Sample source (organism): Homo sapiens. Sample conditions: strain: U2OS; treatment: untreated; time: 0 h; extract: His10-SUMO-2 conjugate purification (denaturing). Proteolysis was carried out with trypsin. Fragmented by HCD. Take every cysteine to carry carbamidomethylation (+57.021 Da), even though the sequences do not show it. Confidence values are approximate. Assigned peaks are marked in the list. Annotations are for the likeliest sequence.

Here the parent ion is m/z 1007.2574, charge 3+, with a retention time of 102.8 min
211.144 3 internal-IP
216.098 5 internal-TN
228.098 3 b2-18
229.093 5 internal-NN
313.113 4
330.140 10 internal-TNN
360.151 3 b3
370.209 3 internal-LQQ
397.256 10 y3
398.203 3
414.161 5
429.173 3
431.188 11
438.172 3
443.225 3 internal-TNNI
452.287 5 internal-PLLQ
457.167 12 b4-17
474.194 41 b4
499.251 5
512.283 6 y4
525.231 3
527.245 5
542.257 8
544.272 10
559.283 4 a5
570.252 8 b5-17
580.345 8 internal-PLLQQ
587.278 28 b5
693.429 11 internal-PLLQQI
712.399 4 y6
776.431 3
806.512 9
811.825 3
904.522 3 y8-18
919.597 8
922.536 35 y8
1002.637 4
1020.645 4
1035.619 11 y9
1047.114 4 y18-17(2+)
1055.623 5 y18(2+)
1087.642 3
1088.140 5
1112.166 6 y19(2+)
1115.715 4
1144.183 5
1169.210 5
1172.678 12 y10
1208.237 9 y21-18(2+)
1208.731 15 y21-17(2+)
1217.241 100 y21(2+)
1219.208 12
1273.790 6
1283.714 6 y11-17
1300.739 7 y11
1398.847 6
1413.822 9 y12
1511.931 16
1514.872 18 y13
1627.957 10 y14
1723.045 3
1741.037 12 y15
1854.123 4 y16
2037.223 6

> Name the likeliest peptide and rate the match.
[Carbamyl]-TTNNIPLLQQILLTLQHLPLTVDHLK
Match confidence: fairly high, 90%

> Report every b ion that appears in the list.
b3, b4 and b5.

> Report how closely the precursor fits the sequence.
Calculated m/z: 1007.2483; error: +9.1 ppm.